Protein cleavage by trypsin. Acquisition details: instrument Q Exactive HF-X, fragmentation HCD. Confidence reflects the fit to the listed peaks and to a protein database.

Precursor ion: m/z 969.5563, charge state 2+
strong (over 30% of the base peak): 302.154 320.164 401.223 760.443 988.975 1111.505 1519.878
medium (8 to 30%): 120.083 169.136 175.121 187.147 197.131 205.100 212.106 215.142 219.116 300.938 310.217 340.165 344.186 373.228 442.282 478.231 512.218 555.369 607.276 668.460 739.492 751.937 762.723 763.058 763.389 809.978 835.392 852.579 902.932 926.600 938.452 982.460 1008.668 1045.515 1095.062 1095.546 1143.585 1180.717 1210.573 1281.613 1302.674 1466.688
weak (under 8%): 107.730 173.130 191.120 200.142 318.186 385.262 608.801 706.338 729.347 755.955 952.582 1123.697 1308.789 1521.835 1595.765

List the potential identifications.
AFTVPNQGDGVIALLGPIR
Confidence in the match: almost certain

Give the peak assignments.
1519.878	y15+
760.443	y15++
302.154	b3-H2O+
320.164	b3+
401.223	b4-H2O+
197.131	VP internal
169.136	VP-CO internal
1180.717	y12+
442.282	y4+
219.116	b2+
1008.668	y10+
852.579	y8+
739.492	y7+
555.369	y5+
120.083	F immonium
512.218	PNQGD internal
175.121	y1+
340.165	PNQ internal
809.978	y16++
212.106	PN internal
668.460	y6+
751.937	y15-NH3++
1308.789	y13+
191.120	a2+
385.262	y3+
1123.697	y11+
Looks chimeric with: TLEEGQAVEFEVETSDR (2+), giving b2+ 215.142, b3+ 344.186, y4+ 478.231, y5+ 607.276, b7+ 729.347, y7+ 835.392, y8+ 982.460, y9+ 1111.505, y10+ 1210.573, y11+ 1281.613, y13+ 1466.688